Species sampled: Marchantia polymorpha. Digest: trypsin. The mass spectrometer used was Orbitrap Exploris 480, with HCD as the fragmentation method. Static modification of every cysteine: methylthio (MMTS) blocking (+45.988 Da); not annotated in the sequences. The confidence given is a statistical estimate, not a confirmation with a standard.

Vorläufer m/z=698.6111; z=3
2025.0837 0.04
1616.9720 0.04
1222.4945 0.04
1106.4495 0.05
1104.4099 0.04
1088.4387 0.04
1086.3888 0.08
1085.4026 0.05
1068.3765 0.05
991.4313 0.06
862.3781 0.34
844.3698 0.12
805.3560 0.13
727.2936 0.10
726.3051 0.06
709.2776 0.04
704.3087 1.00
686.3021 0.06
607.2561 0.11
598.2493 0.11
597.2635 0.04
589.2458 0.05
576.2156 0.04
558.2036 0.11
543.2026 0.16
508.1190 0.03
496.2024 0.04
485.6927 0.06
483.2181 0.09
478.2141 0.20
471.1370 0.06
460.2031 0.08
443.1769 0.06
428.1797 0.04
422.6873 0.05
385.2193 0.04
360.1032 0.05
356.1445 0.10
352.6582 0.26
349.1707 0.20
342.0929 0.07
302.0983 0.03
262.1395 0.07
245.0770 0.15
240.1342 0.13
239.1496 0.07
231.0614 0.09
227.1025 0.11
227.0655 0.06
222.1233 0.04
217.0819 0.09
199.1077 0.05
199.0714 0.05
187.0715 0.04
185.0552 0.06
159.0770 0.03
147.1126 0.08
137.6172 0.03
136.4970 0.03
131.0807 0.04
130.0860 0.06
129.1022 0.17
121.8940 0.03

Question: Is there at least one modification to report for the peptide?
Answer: No.

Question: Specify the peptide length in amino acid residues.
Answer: Its length is 18 residues.

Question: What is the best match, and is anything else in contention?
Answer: QKQDDEEDDEGTPEESDK, firm, 99%

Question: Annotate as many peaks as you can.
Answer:
- 129.1022: y1-H2O
- 130.0860: y1-NH3
- 131.0807: internal GT-CO
- 147.1126: y1
- 159.0770: internal GT
- 187.0715: internal EG
- 199.0714: internal ES-H2O
- 199.1077: internal TP
- 217.0819: internal ES
- 227.0655: internal DE-H2O
- 227.1025: internal PE
- 231.0614: internal DD
- 239.1496: b2-H2O
- 240.1342: b2-NH3
- 245.0770: internal DE
- 262.1395: y2
- 302.0983: internal DEG
- 342.0929: internal DDE-H2O
- 349.1707: y3
- 352.6582: y6++
- 356.1445: internal PEE
- 360.1032: internal DDE
- 385.2193: b3
- 422.6873: y8-H2O++
- 428.1797: b7-H2O++
- 443.1769: internal PEES
- 460.2031: y4-H2O
- 478.2141: y4
- 483.2181: b4-NH3
- 485.6927: b8-H2O++
- 543.2026: b9-H2O++
- 558.2036: internal PEESD
- 589.2458: y5-H2O
- 597.2635: b5-H2O
- 598.2493: b5-NH3
- 607.2561: y5
- 686.3021: y6-H2O
- 704.3087: y6
- 726.3051: b6-H2O
- 727.2936: b6-NH3
- 805.3560: y7
- 844.3698: y8-H2O
- 862.3781: y8
- 1085.4026: b9-H2O
- 1086.3888: b9-NH3
- 1088.4387: y10-H2O
- 1106.4495: y10

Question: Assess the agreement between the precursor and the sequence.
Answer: Taking 698.6137 as the calculated m/z, the error equals -3.7 ppm.

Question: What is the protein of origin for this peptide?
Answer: HMG box domain-containing protein (AXG93_777s1140, A0A176VRX4), residues 130 to 147.

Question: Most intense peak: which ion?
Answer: m/z 704.3087 is assigned as y6, that is, the last 6 residues (PEESDK), charge 1+.